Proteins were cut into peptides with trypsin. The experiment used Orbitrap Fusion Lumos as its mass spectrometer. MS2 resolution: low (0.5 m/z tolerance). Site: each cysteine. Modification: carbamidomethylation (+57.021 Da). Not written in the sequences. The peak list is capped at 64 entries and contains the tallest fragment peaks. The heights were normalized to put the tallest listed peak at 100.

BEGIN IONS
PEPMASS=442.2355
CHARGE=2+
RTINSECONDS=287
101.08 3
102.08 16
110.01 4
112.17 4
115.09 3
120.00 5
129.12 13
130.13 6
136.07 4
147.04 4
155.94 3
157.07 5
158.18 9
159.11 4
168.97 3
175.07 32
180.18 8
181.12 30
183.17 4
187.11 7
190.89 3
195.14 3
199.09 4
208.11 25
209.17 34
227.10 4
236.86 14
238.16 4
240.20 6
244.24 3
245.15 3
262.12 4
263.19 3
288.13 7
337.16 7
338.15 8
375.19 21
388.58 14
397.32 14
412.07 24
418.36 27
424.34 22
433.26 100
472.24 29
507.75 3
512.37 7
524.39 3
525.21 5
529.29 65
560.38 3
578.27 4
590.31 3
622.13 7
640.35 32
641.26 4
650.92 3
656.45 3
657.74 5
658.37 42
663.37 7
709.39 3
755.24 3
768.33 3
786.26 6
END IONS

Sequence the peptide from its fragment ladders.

The precursor ion at m/z 442.2355 carries charge 2+, so its neutral mass is 882.456 Da.

y ions: C-terminus first, starting mass water plus a proton (19.018):
y1 175.07: +156.05 = R
y2 288.13: +113.06 = L/I
y3 375.19: +87.06 = S
y4 472.24: +97.05 = P
y5 529.29: +57.05 = G
y6 658.37: +129.08 = E
Subtract the last y ion from the whole peptide (MH+): 225.09 = possibly K/Q + P

The b series goes from the N-terminus, and its starting value is a proton (1.007):
b ion 412.07: +411.06 = a gap, not read here
b ion 709.39: +297.32 = possibly C(+57.02) + H
What remains between the final b ion and the whole peptide (MH+, less water)? 156.06 = R

What the steps support is [225.09 Da]EGPSLR; they leave the rest open. Mass does not tell L from I, so L stands for either.

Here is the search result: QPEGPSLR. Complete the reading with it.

Gap 225.09 -> QP (225.111)
The whole peptide comes to 882.456 Da, against 882.456 measured.

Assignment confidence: very strong, 99%
Fragment matches:
433.26: parent-H2O++
529.29: y5
658.37: y6
175.07: y1
472.24: y4
208.11: b2-H2O
412.07: b4
375.19: y3
236.86: y4++
338.15: b3-NH3
337.16: b3-H2O
288.13: y2
157.07: y1-H2O
578.27: b6-H2O
101.08: a1
709.39: b7